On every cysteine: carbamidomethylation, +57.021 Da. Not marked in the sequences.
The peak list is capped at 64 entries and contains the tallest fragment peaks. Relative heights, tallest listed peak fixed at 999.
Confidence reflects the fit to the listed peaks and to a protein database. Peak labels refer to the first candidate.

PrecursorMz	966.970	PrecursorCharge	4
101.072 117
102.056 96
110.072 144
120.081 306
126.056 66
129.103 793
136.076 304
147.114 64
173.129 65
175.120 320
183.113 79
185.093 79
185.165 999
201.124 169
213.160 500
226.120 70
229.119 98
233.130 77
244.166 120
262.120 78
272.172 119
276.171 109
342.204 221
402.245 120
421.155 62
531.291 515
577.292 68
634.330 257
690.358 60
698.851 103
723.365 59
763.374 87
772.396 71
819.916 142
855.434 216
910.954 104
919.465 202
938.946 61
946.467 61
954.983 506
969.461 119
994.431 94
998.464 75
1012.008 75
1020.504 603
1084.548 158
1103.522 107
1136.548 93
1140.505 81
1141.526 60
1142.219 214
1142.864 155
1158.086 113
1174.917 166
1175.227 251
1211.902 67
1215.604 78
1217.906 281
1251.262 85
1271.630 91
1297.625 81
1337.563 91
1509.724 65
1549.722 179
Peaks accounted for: {"imm Q": 101.07, "imm E": 102.06, "imm H": 110.07, "imm F": 120.08, "imm Y": 136.08, "y_1": 175.12, "a_2": 185.17, "int(VE-28)": 201.12, "b_2": 213.16, "int(VE)": 229.12, "int(FK)": 276.17, "b_3": 342.20, "y_3": 402.25, "y_4": 531.29, "y_10(2+)": 634.33, "y_11(2+)": 698.85, "y_18(3+)": 723.37, "y_12(2+)": 763.37, "y_19(3+)": 772.40, "y_13(2+)": 819.92, "y_14(2+)": 855.43, "y_15-17(2+)": 910.95, "y_15(2+)": 919.47, "y_16-17(2+)": 946.47, "y_16(2+)": 954.98, "b_16-18(2+)": 969.46, "y_8": 998.46, "y_17(2+)": 1020.50, "y_18(2+)": 1084.55, "y_27(3+)": 1103.52, "y_9-18": 1136.55, "y_19(2+)": 1158.09, "y_20(2+)": 1215.60, "y_30(3+)": 1217.91, "b_11": 1271.63, "b_13": 1549.72}
Top hit: LVEVDSSRQQEYDFKMAQALEELRSQHDEQVR selected as M+1 (confidence 90%)
Modifications: none
Elemental formula: C163H259N49O58S
Monoisotopic mass: 3862.8544 Da
Explained intensity: 70%
Taxon: Homo sapiens

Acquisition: Sample source (organism): Homo sapiens. Protease: trypsin. Fragmented by HCD.